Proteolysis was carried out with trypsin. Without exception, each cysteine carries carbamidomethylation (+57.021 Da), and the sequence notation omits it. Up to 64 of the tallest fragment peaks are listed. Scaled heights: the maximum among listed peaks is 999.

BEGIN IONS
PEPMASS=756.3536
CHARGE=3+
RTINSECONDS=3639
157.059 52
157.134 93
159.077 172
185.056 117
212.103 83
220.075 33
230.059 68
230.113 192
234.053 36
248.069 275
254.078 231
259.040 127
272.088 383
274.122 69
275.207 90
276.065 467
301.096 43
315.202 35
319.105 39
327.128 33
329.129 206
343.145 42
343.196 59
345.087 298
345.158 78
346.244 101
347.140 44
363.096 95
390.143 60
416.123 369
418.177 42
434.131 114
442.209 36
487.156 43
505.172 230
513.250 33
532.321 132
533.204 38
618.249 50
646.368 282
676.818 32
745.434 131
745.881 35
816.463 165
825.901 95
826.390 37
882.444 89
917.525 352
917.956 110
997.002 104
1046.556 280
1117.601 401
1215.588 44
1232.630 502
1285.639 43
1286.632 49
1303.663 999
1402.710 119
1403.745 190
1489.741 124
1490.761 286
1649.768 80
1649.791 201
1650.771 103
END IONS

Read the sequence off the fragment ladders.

Charge 3+ and m/z 756.3536 put the neutral mass of the precursor at 2266.039 Da.

y ions read from the C-terminal end; the starting point is water plus a proton (19.018):
y2 275.207: +256.189 = tentatively K + K
y3 346.244: +71.037 = A
y4 532.321: +186.077 = W
y5 646.368: +114.047 = N
y6 745.434: +99.066 = V
y7 816.463: +71.029 = A
y8 917.525: +101.062 = T
y9 1046.556: +129.031 = E
y10 1117.601: +71.045 = A
y11 1232.630: +115.029 = D
y12 1303.663: +71.033 = A
y ion 1649.791: +346.128 = perhaps C(+57.02) + W (order unknown)
From the last y ion to the whole peptide (MH+): 617.26 = a gap, not read here

b ions read from the N-terminal end; the starting point is a proton (1.007):
b2 276.065: +275.058 = perhaps C(+57.02) + D (order unknown)
b3 363.096: +87.031 = S
b4 434.131: +71.035 = A
b5 505.172: +71.041 = A
b6 618.249: +113.077 = L/I

Result: {275.058}SAAL{346.128}ADAETAVNWA{256.189}, incomplete where a mass is shown. I and L are not distinguished.

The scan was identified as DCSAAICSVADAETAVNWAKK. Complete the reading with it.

Gap 275.058 -> DC(cam) (275.058)
Gap 346.128 -> C(cam)SV (346.131)
Gap 256.189 -> KK (256.190)
Its calculated mass is 2266.036 Da, and the precursor gives 2266.039.

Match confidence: secure
Identified fragments:
| m/z | ion |
|---|---|
| 159.077 | internal SA |
| 212.103 | internal SAA-H2O |
| 230.113 | internal SAA |
| 248.069 | a2 |
| 274.122 | internal IC |
| 275.207 | y2 |
| 276.065 | b2 |
| 301.096 | internal CSA-H2O |
| 319.105 | internal CSA |
| 329.129 | internal CSV-H2O |
| 343.196 | internal SAAI |
| 345.087 | b3-H2O |
| 345.158 | internal AIC |
| 346.244 | y3 |
| 347.140 | internal CSV |
| 363.096 | b3 |
| 390.143 | internal CSAA |
| 416.123 | b4-H2O |
| 418.177 | internal CSVA |
| 434.131 | b4 |
| 487.156 | b5-H2O |
| 505.172 | b5 |
| 532.321 | y4 |
| 618.249 | b6 |
| 646.368 | y5 |
| 745.434 | y6 |
| 816.463 | y7 |
| 917.525 | y8 |
| 1046.556 | y9 |
| 1117.601 | y10 |
| 1215.588 | y11-NH3 |
| 1232.630 | y11 |
| 1285.639 | y12-H2O |
| 1286.632 | y12-NH3 |
| 1303.663 | y12 |
| 1402.710 | y13 |
| 1489.741 | y14 |
| 1649.791 | y15 |